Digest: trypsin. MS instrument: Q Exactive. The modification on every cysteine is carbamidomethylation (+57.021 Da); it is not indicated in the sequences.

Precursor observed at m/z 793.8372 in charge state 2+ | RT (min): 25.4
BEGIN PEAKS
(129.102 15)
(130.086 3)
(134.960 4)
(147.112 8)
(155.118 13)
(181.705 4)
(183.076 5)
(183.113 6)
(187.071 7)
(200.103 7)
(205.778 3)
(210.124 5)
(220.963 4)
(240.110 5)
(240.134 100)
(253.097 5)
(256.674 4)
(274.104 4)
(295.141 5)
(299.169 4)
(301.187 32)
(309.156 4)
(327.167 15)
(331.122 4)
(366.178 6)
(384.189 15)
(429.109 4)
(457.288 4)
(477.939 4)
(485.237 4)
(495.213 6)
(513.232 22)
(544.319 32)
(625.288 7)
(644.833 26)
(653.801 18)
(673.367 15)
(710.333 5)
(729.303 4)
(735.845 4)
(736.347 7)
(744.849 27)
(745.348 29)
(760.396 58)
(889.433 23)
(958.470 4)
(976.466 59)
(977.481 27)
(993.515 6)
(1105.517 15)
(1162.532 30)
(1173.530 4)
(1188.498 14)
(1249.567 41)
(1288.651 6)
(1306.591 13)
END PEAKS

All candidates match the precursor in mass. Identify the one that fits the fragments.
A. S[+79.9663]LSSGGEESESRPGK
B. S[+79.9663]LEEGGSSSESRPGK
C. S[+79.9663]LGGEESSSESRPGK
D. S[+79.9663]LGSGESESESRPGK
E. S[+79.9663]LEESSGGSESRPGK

Candidate D.

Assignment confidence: 99%
Assignments:
  240.134 b3-H3PO4
  976.466 y9
  760.396 y7
  1249.567 y12
  301.187 y3
  544.319 y5
  1162.532 y11
  745.348 prec-H3PO4^2+ isotope
  744.849 prec-H3PO4^2+
  889.433 y8
  513.232 b6-H3PO4
  653.801 y13^2+
  129.102 y1-H2O
  384.189 b5-H3PO4
  1105.517 y10
  673.367 y6
  327.167 b4-H3PO4
  1188.498 b12-H3PO4
  1306.591 y13
  147.112 y1
  187.071 int. GE
  625.288 y12^2+
  183.113 b2-H3PO4
  710.333 y14^2+
  253.097 a2
  958.470 y9-H2O
  274.104 int. SGE
  729.303 b8-H3PO4
  457.288 y4
  130.086 y1-NH3